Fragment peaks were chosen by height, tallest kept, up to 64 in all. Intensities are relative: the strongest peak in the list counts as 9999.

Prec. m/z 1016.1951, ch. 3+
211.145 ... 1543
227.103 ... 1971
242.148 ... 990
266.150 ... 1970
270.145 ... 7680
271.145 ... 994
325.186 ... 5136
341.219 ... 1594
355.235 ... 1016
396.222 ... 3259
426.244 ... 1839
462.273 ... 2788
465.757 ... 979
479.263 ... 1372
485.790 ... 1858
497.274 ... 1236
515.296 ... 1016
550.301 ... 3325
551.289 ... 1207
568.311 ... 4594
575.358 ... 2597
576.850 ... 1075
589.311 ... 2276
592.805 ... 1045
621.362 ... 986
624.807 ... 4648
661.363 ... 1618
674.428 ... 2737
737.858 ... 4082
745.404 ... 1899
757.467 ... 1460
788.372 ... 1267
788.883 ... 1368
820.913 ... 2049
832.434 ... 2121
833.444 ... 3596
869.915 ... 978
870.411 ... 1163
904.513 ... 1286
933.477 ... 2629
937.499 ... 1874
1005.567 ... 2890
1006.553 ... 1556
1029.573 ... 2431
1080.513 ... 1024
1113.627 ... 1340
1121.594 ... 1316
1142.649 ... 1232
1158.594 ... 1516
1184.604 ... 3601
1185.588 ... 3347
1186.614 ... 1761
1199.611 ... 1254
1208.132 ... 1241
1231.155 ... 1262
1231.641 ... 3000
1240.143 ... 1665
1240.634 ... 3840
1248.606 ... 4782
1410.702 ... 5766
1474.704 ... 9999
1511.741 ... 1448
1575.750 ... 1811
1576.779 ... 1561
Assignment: TAPVQAPPAPVIVTETPEPAM[Oxidation]TSGVYRPPG
Posterior probability: 99%
Formula: C136H216N34O43S
Mass error: +5.0 ppm
Matched intensity: 65%
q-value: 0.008
Protein: Protein CDV3 homolog (CDV3, Q9UKY7)
Specificity: one end was not made by the enzyme
Order taken from the database: T1-P3, V4-Q5, P7-A9, P10-V11, V13-E15, P17-E18, P19-A20, G24-V25, R27-G30
Assignments: 227.103 (internal-PE); 242.148 (a3); 266.150 (internal-APP); 270.145 (b3); 325.186 (internal-PVQ); 396.222 (internal-APVQ); 426.244 (y4); 462.273 (internal-PPAPV); 479.263 (b5-H2O); 497.274 (b5); 550.301 (b6-H2O); 551.289 (b6-NH3); 568.311 (b6); 575.358 (internal-PPAPVI); 589.311 (y5); 592.805 (y12-CH4SO^2+); 624.807 (y12^2+); 737.858 (y14^2+); 745.404 (y7); 788.372 (y15^2+); 832.434 (y8); 833.444 (b9); 933.477 (y9); 1029.573 (b11); 1080.513 (y10); 1142.649 (b12); 1184.604 (y12-CH4SO); 1208.132 (y24-CH4SO^2+); 1240.143 (y24^2+); 1248.606 (y12); 1410.702 (y14-CH4SO); 1474.704 (y14); 1575.750 (y15)

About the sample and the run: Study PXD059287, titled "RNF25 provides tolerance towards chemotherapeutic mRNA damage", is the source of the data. The sample was sourced from Homo sapiens. Sample details: strain: HAP1; material: cells; dose: 5 µM; time: 4 hours; extract: diGly (ubiquitin remnant) peptide enrichment. enzyme=trypsin. MS2 spectra: HCD, acquired on Q Exactive Plus.